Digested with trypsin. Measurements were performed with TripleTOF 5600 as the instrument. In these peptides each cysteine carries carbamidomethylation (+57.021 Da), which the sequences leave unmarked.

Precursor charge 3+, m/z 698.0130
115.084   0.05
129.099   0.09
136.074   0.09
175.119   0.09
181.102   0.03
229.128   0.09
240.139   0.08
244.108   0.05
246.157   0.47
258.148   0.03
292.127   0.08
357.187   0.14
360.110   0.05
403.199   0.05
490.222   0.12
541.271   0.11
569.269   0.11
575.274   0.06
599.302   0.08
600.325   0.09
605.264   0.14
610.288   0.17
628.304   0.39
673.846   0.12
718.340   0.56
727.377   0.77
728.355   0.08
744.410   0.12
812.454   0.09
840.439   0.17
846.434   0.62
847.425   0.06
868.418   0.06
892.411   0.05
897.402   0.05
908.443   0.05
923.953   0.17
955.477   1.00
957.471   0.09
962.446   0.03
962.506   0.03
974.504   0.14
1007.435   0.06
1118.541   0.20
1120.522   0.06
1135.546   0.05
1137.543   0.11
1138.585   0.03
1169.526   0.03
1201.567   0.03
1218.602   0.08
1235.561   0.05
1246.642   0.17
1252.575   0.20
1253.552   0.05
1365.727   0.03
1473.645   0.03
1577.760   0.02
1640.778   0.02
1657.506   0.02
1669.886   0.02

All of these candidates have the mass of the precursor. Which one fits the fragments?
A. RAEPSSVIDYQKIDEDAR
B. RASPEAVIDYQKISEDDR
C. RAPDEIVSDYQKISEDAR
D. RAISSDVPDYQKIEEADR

Answer A: RAEPSSVIDYQKIDEDAR.

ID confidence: 99%
Peak labels: 136.074 immonium Y, 175.119 y1, 229.128 y2-17, 246.157 y2, 292.127 int. YQ, 357.187 b3, 490.222 y4, 541.271 b5, 569.269 y9^2, 599.302 int. PSSVID, 605.264 y5, 610.288 b6-18, 628.304 b6, 718.340 y6, 727.377 b7, 744.410 b13^2, 846.434 y7, 868.418 y15^2, 923.953 b16^2, 955.477 b9, 957.471 y8-17, 974.504 y8, 1118.541 b10, 1120.522 y9-17, 1137.543 y9, 1235.561 y10-17, 1252.575 y10